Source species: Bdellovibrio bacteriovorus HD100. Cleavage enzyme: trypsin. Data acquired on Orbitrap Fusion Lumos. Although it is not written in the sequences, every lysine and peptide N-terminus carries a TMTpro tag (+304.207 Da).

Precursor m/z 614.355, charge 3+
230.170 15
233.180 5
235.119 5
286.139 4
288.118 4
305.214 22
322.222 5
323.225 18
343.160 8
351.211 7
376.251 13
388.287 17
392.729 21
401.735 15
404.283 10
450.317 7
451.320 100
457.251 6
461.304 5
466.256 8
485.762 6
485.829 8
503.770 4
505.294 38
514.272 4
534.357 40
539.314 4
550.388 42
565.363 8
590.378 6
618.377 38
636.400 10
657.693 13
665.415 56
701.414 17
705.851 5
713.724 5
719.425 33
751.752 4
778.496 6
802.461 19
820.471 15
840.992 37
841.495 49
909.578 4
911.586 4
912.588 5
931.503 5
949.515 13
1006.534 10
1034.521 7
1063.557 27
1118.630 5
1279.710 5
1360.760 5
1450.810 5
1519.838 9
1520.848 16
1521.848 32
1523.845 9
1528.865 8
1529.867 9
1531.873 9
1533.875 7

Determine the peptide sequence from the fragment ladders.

The precursor's neutral mass is 1840.043 Da, given m/z 614.355 and charge 3+.

y series, read from the C-terminus, beginning at water plus a proton (19.018):
y1 451.320: +432.302 = K(+304.21)
y2 550.388: +99.068 = V
y3 665.415: +115.027 = D
y4 778.496: +113.081 = L/I
Remainder from the last y ion to MH+: 1062.55 = an unresolved gap

Take a proton (1.007) as the start and read the b series from the N-terminus:
b1 376.251: +375.244 = A with the terminal +304.21
b2 505.294: +129.043 = E
b3 618.377: +113.083 = L/I
b4 719.425: +101.048 = T
b5 820.471: +101.046 = T
b6 949.515: +129.044 = E
b7 1006.534: +57.019 = G
b8 1063.557: +57.023 = G

Sequence matched: AELTTEGGLDVK (theoretical mass 1840.044 Da). The steps do not tell L from I, so the letters chosen there are not shown by the ladders.

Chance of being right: 99%
Assignments: internal GLD = 286.139; internal TEG = 288.118; cleaved tag = 305.214; internal GGLD = 343.160; b1 = 376.251; y1 = 451.320; b2 = 505.294; y2 = 550.388; a3 = 590.378; b3 = 618.377; y3 = 665.415; b4-H2O = 701.414; b4 = 719.425; y4 = 778.496; b5-H2O = 802.461; b5 = 820.471; b6-H2O = 931.503; b6 = 949.515; b7 = 1006.534; b8 = 1063.557